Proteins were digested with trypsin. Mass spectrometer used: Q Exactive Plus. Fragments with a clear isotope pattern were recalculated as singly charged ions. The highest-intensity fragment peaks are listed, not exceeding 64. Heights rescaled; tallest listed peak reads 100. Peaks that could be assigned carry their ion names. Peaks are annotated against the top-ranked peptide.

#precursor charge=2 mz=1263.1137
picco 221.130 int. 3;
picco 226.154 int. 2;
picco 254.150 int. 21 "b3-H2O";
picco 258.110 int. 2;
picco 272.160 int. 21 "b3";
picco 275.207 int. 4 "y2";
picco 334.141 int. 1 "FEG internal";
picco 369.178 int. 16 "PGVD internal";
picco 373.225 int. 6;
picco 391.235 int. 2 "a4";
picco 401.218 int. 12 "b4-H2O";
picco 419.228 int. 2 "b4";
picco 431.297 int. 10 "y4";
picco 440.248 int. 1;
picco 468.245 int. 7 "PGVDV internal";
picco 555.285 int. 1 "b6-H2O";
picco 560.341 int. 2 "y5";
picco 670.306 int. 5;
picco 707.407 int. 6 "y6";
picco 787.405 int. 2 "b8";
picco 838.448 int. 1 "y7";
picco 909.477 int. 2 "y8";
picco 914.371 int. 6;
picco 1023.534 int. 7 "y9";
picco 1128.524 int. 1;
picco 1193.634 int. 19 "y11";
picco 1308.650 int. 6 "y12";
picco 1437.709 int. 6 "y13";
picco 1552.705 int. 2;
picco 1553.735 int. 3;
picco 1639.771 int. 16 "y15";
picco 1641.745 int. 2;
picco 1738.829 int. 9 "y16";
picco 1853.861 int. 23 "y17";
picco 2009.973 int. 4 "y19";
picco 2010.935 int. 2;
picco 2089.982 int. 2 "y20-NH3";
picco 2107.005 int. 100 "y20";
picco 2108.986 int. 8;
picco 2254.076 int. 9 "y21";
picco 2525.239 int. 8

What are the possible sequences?
1. VATFPGVDVSDEDGINAMFEGVKK (prob. 0.99)

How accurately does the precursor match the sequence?
Calculation gives m/z 1263.1151, hence an error of -1.1 ppm.

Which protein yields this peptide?
Glucose/ribitol dehydrogenase family protein (sdr-1, A0A060HH82), residues 66 to 89.